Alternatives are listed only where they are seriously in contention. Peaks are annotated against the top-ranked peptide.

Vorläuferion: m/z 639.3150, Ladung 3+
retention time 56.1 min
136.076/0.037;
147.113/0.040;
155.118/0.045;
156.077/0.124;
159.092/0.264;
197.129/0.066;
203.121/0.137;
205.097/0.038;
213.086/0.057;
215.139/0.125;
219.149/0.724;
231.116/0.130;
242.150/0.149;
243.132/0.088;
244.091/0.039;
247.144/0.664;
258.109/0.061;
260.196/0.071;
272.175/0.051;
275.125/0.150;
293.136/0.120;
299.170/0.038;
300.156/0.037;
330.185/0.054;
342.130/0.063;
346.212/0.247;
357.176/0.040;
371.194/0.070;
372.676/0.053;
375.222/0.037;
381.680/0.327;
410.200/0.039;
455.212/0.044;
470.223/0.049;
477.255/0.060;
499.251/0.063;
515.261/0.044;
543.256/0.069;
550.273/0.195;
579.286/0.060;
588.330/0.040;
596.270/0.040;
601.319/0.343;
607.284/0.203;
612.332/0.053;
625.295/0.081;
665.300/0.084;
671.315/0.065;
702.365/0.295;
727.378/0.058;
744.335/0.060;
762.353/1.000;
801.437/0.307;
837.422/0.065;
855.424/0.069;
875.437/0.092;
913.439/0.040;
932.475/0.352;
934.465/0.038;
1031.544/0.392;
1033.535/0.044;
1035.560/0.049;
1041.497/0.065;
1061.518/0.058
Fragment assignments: 156.077 -> y1 | 293.136 -> y2 | 550.273 -> y5 | 665.300 -> y6 | 762.353 -> y7 | 381.680 -> y7(2+) | 875.437 -> y8 | 1061.518 -> y9 | 242.150 -> b3 | 371.194 -> b4 | 499.251 -> b6 | 612.332 -> b7 | 855.424 -> b10 | 1041.497 -> b11 | 275.125 -> y2-H2O | 744.335 -> y7-H2O | 372.676 -> y7-H2O(2+) | 410.200 -> b5-H2O | 244.091 -> int(GGQ[+0.9840]) | 258.109 -> int(EGA) | 299.170 -> int(GALG) | 300.156 -> int(LEG) | 357.176 -> int(LGGQ[+0.9840]) | 470.223 -> int(PDTGV) | 607.284 -> int(PDTGVH) | 159.092 -> imm. W
Leading candidate: GALEGALGGQ[+0.9840]WIPDTGVHH (strong, 95%)
PTMs: deamidation on Q10
Formula: C85H126N24O27
Calculated mass: 1914.9224 Da
Error: +0.4 ppm
Share of listed intensity explained: 40%
Bonds covered: 11 of 18
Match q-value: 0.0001
Protein: Uncharacterized protein (PSYICH_LOCUS2887, A0A9P0G8D1)
Species: Psylliodes chrysocephalus
Neutral mass: 1914.923 Da

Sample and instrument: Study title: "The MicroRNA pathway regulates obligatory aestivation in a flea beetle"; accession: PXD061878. The sample originates from Psylliodes chrysocephalus. Conditions of this sample: material: whole body, adult females (pool of 4). The proteins underwent trypsin digestion. Spectra were recorded on Q Exactive using HCD fragmentation.